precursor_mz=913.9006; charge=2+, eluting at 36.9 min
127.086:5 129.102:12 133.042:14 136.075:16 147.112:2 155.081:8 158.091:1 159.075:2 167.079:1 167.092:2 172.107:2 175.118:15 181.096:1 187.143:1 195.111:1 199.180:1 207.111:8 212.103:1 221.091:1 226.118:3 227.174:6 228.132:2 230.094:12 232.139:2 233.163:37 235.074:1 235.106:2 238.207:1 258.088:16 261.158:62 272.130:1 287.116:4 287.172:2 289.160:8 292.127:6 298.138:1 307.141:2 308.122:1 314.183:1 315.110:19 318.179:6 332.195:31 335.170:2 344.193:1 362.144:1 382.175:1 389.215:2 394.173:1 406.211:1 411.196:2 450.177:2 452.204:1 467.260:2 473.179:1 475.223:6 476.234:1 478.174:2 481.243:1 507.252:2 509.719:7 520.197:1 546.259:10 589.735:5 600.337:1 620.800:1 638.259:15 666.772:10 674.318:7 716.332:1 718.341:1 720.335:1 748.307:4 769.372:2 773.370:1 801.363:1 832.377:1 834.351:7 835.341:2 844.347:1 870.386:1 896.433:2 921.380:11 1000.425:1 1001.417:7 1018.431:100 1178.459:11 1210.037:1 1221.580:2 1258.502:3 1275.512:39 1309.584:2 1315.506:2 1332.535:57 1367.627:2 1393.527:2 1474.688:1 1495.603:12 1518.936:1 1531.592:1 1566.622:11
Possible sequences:
- FLAYGPC[Carbamidomethyl]PSC[Carbamidomethyl]QAE[Carbamidomethyl]NR: 0.90
PTMs: carbamidomethylation on C7, carbamidomethylation on C10 and carbamidomethylation on E13 | Formula: C77H115N23O25S2 | Calculated mass: 1825.7876 Da | Error: -0.5 ppm | Explained intensity: 83% | Cleavages seen: 13 of 14 | Observed mass: 1825.787 Da | Residues whose order the peaks leave open: F1-L2
Interpreted peaks: internal-GP-CO 127.086; imm C(cam) 133.042; imm Y 136.075; internal-GP 155.081; y1-NH3 158.091; y1 175.118; internal-AY-CO 207.111; internal-YG 221.091; internal-PC[Carbamidomethyl]-CO 230.094; a2 233.163; internal-AY 235.106; internal-PC[Carbamidomethyl] 258.088; b2 261.158; y2-NH3 272.130; y2 289.160; internal-AYG 292.127; b3-H2O 314.183; internal-GPC[Carbamidomethyl] 315.110; b3 332.195; internal-PSC[Carbamidomethyl]Q 473.179; y3 475.223; internal-YGPC[Carbamidomethyl] 478.174; y8²⁺ 509.719; y4 546.259; y9²⁺ 589.735; y10²⁺ 638.259; y11²⁺ 666.772; y5 674.318; y12²⁺ 748.307; y6 834.351; y7 921.380; y8-H2O 1000.425; y8 1018.431; y9 1178.459; y10 1275.512; y11-NH3 1315.506; y11 1332.535; y12 1495.603; y13 1566.622

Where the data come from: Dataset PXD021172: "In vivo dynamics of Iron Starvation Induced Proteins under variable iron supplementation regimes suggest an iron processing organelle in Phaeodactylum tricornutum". The sample was taken from Phaeodactylum tricornutum. The sample: material: cells. The proteins had been digested by trypsin. Acquisition was done on Q Exactive Plus.